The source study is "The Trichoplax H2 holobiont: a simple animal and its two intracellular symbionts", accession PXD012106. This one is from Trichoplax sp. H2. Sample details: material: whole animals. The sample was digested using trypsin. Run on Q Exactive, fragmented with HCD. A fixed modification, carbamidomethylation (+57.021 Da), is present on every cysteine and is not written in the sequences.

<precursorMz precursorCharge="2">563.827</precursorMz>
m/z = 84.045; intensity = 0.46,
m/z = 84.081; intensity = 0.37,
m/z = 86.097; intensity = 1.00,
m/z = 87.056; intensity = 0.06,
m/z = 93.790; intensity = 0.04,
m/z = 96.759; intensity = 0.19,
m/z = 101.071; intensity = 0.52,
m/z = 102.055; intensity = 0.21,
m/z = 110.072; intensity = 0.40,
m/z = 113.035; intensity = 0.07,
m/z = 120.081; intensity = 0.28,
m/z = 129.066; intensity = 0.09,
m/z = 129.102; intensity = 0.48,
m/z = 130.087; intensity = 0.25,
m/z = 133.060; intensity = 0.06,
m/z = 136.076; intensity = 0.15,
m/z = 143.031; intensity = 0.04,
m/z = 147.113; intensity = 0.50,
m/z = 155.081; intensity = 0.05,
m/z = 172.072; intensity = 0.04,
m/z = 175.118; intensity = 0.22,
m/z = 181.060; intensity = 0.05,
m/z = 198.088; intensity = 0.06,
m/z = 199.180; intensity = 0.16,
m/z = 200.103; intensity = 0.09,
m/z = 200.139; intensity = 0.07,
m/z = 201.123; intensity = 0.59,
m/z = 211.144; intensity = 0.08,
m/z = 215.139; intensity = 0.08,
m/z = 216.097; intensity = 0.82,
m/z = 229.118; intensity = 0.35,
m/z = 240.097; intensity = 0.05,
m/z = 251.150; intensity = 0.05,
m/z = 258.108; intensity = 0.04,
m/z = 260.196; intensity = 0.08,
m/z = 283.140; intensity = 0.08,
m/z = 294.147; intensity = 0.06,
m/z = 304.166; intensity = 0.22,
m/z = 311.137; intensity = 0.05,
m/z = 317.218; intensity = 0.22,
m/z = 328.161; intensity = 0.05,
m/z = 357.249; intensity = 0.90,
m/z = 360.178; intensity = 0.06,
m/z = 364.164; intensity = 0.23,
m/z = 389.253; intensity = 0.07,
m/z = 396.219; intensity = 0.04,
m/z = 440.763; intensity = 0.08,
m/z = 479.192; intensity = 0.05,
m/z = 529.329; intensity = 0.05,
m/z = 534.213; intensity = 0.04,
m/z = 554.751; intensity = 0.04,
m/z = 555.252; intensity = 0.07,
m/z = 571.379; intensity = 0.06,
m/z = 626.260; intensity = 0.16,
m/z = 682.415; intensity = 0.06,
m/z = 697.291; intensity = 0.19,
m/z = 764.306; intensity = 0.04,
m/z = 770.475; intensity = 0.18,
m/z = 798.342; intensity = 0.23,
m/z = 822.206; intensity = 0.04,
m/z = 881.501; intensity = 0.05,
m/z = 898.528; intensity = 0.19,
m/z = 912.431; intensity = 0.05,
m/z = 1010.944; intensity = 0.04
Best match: VEQAQTIPLK
Assignment confidence: 99%
Molecular formula: C50H87N13O16
Calculated mass: 1125.6394 Da
Protein match: Methyltransferase domain-containing protein (TRIADDRAFT_61334, B3SAP7)
Labelled peaks:
imm E-H2O: 84.05
imm K-NH3: 84.08
imm L/I: 86.10
imm Q: 101.07
imm E: 102.06
y1-H2O+: 129.10
y1-NH3+: 130.09
y1+: 147.11
a2+: 201.12
b2+: 229.12
y2+: 260.20
int. QAQ: 328.16
y3+: 357.25
y8-H2O++: 440.76
y5+: 571.38
y6-NH3+: 682.42
y7+: 770.48
y8-NH3+: 881.50
y8+: 898.53
Another precursor seems to contribute: TNITAFDCGK, 2+, precursor 563.76. Ions: b2+ 216.10, y3+ 364.16, y4+ 479.19, y5+ 626.26, y6+ 697.29, y7+ 798.34